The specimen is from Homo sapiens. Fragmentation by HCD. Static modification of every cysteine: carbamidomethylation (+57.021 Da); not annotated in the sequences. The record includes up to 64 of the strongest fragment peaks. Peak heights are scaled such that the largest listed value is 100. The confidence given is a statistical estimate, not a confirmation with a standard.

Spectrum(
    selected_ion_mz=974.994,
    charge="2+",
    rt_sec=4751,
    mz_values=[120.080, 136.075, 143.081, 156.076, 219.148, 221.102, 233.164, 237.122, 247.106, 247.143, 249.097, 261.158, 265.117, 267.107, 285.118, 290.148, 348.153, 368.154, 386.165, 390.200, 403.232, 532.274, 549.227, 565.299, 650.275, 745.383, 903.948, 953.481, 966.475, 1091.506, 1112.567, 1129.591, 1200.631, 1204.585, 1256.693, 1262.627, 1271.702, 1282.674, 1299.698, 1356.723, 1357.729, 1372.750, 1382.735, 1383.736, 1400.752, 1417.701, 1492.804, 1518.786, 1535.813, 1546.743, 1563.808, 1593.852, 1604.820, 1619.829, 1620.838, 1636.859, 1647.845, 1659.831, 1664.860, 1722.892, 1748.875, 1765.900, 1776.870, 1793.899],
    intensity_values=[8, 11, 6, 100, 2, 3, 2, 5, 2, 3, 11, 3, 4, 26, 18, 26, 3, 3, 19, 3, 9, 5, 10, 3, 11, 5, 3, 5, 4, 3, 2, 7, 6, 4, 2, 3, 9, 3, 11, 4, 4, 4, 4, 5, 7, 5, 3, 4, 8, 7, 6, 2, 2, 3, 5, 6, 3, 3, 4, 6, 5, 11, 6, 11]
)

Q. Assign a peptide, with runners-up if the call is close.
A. [Carbamyl]-VFLENVIRDAVTYTEH
Confidence in the match: 0.99
Other candidates: -

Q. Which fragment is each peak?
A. y1+ 156.076; y2+ 285.118; y3+ 386.165; y4+ 549.227; y5+ 650.275; y9+ 1091.506; y10+ 1204.585; y12+ 1417.701; y13+ 1546.743; y14+ 1659.831; y15++ 903.948; b1+ 143.081; b2+ 290.148; b3+ 403.232; b4+ 532.274; b6+ 745.383; b9+ 1129.591; b9++ 565.299; b10+ 1200.631; b11+ 1299.698; b12+ 1400.752; b13+ 1563.808; b14+ 1664.860; b15+ 1793.899; y2-H2O+ 267.107; y3-H2O+ 368.154; b9-NH3+ 1112.567; b11-NH3+ 1282.674; b12-H2O+ 1382.735; b15-NH3+ 1776.870; a11+ 1271.702; a12+ 1372.750; a13+ 1535.813; a14+ 1636.859; a15+ 1765.900; prec-NH3++ 966.475; int(FL-CO) 233.164; int(TY-CO) 237.122; int(TY-H2O) 247.106; int(FL) 261.158; int(TY) 265.117; int(FLE) 390.200; immonium F 120.080; immonium Y 136.075; b12-H2O+ 13C 1383.736

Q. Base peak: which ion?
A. Assignment for m/z 156.076: y1+, i.e. the last residue (H), charge 1+.